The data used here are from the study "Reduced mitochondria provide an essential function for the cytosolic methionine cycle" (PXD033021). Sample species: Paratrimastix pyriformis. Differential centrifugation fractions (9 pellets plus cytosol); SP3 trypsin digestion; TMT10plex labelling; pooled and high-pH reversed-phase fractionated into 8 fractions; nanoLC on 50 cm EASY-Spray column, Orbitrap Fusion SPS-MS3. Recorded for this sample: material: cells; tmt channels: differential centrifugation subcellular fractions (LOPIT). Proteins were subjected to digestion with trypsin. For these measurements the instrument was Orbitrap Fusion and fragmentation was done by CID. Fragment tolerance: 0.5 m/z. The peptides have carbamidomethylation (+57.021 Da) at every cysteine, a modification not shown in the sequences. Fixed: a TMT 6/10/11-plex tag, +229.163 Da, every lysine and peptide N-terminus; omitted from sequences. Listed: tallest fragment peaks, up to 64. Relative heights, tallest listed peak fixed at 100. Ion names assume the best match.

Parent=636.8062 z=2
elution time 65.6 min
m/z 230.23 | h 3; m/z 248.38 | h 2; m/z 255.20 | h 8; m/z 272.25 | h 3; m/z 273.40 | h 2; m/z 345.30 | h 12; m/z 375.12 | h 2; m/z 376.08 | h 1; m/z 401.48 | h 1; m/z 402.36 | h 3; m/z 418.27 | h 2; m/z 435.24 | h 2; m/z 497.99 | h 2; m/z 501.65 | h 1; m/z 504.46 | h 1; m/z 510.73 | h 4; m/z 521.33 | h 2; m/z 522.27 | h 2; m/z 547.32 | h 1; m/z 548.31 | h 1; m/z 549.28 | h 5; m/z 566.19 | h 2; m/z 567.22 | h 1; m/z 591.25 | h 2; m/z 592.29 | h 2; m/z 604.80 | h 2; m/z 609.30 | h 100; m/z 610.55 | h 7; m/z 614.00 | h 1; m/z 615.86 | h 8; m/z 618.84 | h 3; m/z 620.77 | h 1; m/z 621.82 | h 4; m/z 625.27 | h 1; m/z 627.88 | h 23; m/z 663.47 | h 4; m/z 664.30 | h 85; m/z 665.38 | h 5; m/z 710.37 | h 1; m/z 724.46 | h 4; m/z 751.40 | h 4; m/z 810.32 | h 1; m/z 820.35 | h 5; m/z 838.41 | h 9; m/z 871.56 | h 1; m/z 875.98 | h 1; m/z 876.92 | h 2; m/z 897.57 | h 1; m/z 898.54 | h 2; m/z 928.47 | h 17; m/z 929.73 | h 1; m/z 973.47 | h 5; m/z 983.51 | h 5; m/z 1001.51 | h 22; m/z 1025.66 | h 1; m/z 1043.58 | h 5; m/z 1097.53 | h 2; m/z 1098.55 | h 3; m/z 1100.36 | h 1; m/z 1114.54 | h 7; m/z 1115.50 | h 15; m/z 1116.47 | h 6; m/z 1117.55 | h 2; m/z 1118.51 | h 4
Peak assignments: y2 = 272.25, y3 = 435.24, y4 = 522.27, y5 = 609.30, y6 = 724.46, y8 = 928.47, b1 = 345.30, b2 = 402.36, b3 = 549.28, b4 = 664.30, b5 = 751.40, b6 = 838.41, b7 = 1001.51, b8 = 1098.55, y2-NH3 = 255.20, y5-H2O = 591.25, y5-NH3 = 592.29, b6-H2O = 820.35, b7-H2O = 983.51, a7 = 973.47, precursor-H2O++ = 627.88, b4 13C = 665.38
Proposed sequence: DGFDSSYPR [99%]
Mods: only the fixed ones
Molecular formula: C53[13C]4H82N13[15N]O19
Error: -0.5 ppm
Source protein: Uncharacterized protein (PAPYR_177, A0ABQ8UVN8)
Species: Paratrimastix pyriformis
Precursor neutral mass: 1271.598 Da